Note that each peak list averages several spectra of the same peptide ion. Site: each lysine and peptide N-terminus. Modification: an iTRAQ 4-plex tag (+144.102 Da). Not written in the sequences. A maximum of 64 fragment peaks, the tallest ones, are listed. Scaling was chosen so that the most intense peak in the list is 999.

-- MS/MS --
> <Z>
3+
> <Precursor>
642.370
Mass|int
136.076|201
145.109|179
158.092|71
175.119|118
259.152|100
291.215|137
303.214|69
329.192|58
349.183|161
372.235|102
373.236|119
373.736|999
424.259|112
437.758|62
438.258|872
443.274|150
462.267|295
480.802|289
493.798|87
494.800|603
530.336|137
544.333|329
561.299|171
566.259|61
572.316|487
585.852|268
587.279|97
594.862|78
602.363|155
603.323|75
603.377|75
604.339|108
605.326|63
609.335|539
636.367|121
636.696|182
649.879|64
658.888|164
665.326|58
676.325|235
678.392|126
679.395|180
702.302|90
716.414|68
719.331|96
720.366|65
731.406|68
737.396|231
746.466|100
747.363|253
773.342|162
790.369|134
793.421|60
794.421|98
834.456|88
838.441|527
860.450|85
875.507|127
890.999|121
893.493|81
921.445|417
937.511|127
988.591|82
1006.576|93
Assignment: LTKDELVTQFISSR (0.99)
Modifications: only the fixed ones | Elemental formula: C80[13C]6H145N21[15N]2O26 | Explained intensity: 54% | Bonds covered: 10 of 13
Fragment matches:
  145.109 whole tag
  158.092 y1-NH3+
  175.119 y1+
  349.183 y3+
  373.736 b4++
  438.258 b5++
  462.267 y4+
  494.800 b6++
  544.333 b7++
  585.852 b8-H2O++
  594.862 b8++
  609.335 y5+
  636.367 prec-H2O+++
  636.696 prec-NH3+++
  649.879 b9-H2O++
  658.888 b9++
  720.366 y6-NH3+
  737.396 y6+
  746.466 b4+
  834.456 y13++
  838.441 y7+
  875.507 b5+
  937.511 y8+
  988.591 b6+

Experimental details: The sample derives from Plasmodium falciparum. Fragmentation was carried out by HCD.